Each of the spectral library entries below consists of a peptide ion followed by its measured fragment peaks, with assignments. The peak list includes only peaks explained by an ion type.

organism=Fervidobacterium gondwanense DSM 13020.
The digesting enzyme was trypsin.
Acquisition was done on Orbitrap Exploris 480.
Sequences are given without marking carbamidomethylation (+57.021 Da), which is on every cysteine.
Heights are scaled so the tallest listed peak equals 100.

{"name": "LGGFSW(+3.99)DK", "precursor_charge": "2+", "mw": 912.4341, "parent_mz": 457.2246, "x": [120.08, 129.10, 130.09, 143.12, 147.11, 171.11, 228.13, 262.14, 278.11, 349.15, 375.13, 393.14, 435.19, 452.22, 539.24, 686.32, 743.33, 782.35, 800.36], "height": [28, 10, 5, 17, 11, 34, 9, 19, 12, 6, 4, 4, 8, 9, 23, 7, 34, 11, 100], "ion": ["immonium F", "y1-H2O", "y1-NH3", "a2", "y1", "b2", "b3", "y2", "internal SW(+3.99)", "internal GGFS", "internal SW(+3.99)D-H2O", "internal SW(+3.99)D", "y3-NH3", "y3", "y4", "y5", "y6", "y7-H2O", "y7"]}
Certainty: fairly high, 90%